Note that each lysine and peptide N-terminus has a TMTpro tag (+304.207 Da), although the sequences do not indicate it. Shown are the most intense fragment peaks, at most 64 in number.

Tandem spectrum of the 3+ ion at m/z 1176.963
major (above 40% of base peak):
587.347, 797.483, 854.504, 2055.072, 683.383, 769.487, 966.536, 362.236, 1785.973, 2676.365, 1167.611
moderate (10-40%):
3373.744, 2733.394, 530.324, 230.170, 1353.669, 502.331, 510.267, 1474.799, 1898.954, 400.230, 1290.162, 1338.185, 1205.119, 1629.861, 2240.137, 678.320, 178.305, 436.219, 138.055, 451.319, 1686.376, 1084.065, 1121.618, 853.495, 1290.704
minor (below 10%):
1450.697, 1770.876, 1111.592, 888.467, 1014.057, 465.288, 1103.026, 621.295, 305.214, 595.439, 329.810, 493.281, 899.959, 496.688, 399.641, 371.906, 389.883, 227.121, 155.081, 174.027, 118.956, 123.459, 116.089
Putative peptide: GPAGPIGPP(ox)GPAGQPGDKGEGGSP(ox)GLP(ox)GIAGPR
Probability correct: 0.70
Measured neutral mass: 3527.867 Da
What each peak is: 155.081 -> internal GP | 305.214 -> tag ion | 362.236 -> b1 | 400.230 -> y4 | 436.219 -> internal PP(ox)GPA | 502.331 -> a3 | 530.324 -> b3 | 587.347 -> b4 | 683.383 -> y7 | 769.487 -> a6 | 797.483 -> b6 | 853.495 -> y9 | 854.504 -> b7 | 888.467 -> internal PGDKGE | 966.536 -> y10 | 1121.618 -> b10 | 1167.611 -> y13 | 1338.185 -> y26++ | 1353.669 -> y15 | 1474.799 -> b14 | 1785.973 -> y16 | 2055.072 -> y19 | 2240.137 -> y21 | 2676.365 -> b24 | 2733.394 -> b25

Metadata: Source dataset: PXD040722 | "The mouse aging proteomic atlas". This sample is of Mus musculus origin. Experimental condition: strain: C57BL/6J; genotype: wild type; mixed in run: ages 6, 15, 24 and 30 months. Proteolysis: trypsin. Source instrument: Orbitrap Fusion Lumos.